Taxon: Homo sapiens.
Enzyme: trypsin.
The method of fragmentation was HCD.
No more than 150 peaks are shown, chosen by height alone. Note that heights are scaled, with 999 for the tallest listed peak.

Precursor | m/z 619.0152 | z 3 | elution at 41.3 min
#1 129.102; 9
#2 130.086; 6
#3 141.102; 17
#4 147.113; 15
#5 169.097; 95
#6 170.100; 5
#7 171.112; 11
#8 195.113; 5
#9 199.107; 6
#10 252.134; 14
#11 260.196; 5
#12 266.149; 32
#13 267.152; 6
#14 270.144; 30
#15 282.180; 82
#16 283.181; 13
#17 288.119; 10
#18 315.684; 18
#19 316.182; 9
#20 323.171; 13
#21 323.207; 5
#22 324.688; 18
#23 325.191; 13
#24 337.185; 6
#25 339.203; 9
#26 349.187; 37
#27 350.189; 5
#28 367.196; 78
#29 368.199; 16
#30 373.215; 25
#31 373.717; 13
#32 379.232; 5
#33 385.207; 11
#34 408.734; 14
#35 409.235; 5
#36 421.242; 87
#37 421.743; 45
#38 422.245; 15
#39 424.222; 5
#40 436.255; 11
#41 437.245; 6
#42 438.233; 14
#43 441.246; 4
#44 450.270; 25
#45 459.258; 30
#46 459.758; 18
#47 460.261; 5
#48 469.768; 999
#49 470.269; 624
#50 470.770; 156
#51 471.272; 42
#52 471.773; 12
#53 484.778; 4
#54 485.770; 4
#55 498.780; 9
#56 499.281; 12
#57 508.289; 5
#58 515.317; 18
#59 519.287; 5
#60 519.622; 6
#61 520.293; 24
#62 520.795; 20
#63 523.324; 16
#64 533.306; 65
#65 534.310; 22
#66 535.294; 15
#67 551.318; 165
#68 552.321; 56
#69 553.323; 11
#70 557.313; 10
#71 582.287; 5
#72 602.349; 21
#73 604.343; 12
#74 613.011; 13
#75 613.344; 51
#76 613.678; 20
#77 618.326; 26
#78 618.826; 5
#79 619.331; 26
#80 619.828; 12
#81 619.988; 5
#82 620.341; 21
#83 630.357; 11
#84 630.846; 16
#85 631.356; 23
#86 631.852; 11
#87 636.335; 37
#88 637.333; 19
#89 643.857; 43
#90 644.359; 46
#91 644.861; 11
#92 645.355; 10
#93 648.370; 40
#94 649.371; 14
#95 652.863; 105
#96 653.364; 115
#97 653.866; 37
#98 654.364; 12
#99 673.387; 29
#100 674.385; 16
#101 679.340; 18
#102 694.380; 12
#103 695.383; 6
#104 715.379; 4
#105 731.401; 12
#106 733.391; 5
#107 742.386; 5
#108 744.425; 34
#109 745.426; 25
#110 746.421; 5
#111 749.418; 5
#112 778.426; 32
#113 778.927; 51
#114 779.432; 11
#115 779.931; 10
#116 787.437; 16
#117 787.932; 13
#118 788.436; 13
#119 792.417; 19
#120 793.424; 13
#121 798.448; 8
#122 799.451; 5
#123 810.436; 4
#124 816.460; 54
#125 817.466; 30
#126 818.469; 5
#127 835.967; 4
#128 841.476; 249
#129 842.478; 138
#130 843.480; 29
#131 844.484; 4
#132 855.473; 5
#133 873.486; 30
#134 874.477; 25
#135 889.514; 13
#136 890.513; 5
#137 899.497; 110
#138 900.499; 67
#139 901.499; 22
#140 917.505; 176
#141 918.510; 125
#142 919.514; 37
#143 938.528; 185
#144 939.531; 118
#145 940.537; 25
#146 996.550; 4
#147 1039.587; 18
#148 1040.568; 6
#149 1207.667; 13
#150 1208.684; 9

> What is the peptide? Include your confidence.
PALPATPPATPPAASPSALK
Est. probability: 99%

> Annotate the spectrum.
469.768 y10^2+, 470.269 y10^2+ isotope, 841.476 y9, 938.528 y10, 917.505 b10, 551.318 b6, 470.770 y10^2+ 2nd isotope, 842.478 y9 isotope, 918.510 b10 isotope, 939.531 y10 isotope, 653.364 y14^2+ isotope, 899.497 b10-18, 652.863 y14^2+, 169.097 b2, 421.242 y9^2+, 282.180 b3, 367.196 internal PATP, 900.499 b10-18 isotope, 533.306 b6-18, 552.321 b6 isotope, 816.460 b9, 613.344 precursor-17^3+, 778.927 y17-18^2+ isotope, 644.359 y14-18^2+ isotope, 421.743 y9^2+ isotope, 643.857 y14-18^2+, 471.272 y10^2+ 3rd isotope, 648.370 b7, 919.514 b10 2nd isotope, 653.866 y14^2+ 2nd isotope, 744.425 y8, 266.149 internal PPA, 778.426 y17-18^2+, 270.144 internal PAT, 817.466 b9 isotope, 843.480 y9 2nd isotope, 673.387 y7, 745.426 y8 isotope, 450.270 b5, 940.537 y10 2nd isotope, 520.293 y11^2+, 534.310 b6-18 isotope, 901.499 b10-18 2nd isotope, 602.349 y6, 520.795 y11^2+ isotope, 613.678 precursor-17^3+ isotope, 515.317 y5, 141.102 a2, 787.437 y17^2+, 368.199 internal PATP isotope, 674.385 y7 isotope, 523.324 a6, 147.113 y1, 422.245 y9^2+ 2nd isotope, 649.371 b7 isotope, 252.134 internal PAT-18, 613.011 precursor-18^3+, 1207.667 y13, 283.181 b3 isotope, 787.932 y17^2+ isotope, 889.514 a10, 788.436 y17^2+ 2nd isotope, 654.364 y14^2+ 3rd isotope, 694.380 y15-18^2+, 171.112 internal TP-28, 779.432 y17-18^2+ 2nd isotope, 644.861 y14-18^2+ 2nd isotope, 630.357 b7-18, 553.323 b6 2nd isotope, 779.931 y17-18^2+ 3rd isotope, 129.102 y1-18, 798.448 b9-18, 337.185 internal PPAA, 199.107 internal TP, 267.152 internal PPA isotope, 130.086 y1-17, 799.451 b9-18 isotope, 170.100 b2 isotope, 818.469 b9 2nd isotope, 195.113 internal PP, 379.232 b4, 890.513 a10 isotope, 260.196 y2, 996.550 b11-18, 844.484 y9 3rd isotope

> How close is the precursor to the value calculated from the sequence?
The error is -0.7 ppm relative to the theoretical m/z of 619.0156.

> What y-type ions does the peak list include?
y1, y2, y5, y6, y7, y8, y9, y10, y11, y13, y14 and y17.

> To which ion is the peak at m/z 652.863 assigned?
m/z 652.863 is y14^2+: the last 14 residues (PPATPPAASPSALK), charge 2+.

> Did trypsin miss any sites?
No.